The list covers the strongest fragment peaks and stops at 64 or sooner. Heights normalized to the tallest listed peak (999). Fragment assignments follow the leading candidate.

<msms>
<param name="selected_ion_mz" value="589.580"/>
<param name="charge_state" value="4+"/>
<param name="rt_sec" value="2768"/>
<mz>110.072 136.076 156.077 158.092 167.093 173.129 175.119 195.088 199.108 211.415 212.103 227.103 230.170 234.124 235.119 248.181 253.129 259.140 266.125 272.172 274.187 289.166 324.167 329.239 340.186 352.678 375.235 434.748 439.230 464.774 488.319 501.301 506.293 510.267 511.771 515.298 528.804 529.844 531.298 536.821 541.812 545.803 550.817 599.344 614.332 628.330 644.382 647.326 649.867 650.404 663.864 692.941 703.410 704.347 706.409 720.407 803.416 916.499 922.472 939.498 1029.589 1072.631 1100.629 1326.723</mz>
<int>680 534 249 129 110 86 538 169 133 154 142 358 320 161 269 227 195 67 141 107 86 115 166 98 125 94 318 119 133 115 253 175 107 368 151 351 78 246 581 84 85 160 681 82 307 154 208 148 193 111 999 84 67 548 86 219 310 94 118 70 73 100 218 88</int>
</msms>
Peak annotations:
- y1 +R, 175.119
- y3 +YT, 439.230
- y4 +A, 510.267
- y5 +H, 647.326
- y5++, 324.167
- y6 +G, 704.347
- y6++, 352.678
- y7 +V, 803.416
- y8 +L, 916.499
- b6++, 464.774
- b7 +T, 1029.589
- b7++, 515.298
- b8 +A, 1100.629
- b8++, 550.817
- b9++ +P, 599.344
- b10 +E, 1326.723
- b10++, 663.864
- b11++ +L, 720.407
- y1-NH3, 158.092
- y2-NH3, 259.140
- b7-H2O++, 506.293
- b8-H2O++, 541.812
- a8, 1072.631
- internal GH-CO, 167.093
- internal GH, 195.088
- internal PE-CO, 199.108
- internal PE, 227.103
- internal GHA, 266.125
- internal PEL, 340.186
- H immonium, 110.072
- Y immonium, 136.076
- whole tag, 230.170
Assignment: [TMT6plex]-IREVSNTAPELLVGHAYTR [high]
Mods: a TMT 6/10/11-plex tag on the N-terminus
Protein match: heme oxygenase (biliverdin-producing) (Synpcc7942_1858, Q9Z3G6)
Organism: Synechococcus elongatus
Precursor neutral mass: 2354.291 Da
Order taken from the database: I1-N6, Y17-T18

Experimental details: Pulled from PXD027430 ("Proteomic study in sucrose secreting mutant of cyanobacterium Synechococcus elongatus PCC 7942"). The analysed material came from Synechococcus elongatus PCC 7942 = FACHB-805. Experimental condition: strain: PCC 7942. Protease for the digest: trypsin. Measurements were performed with Q Exactive HF as the instrument.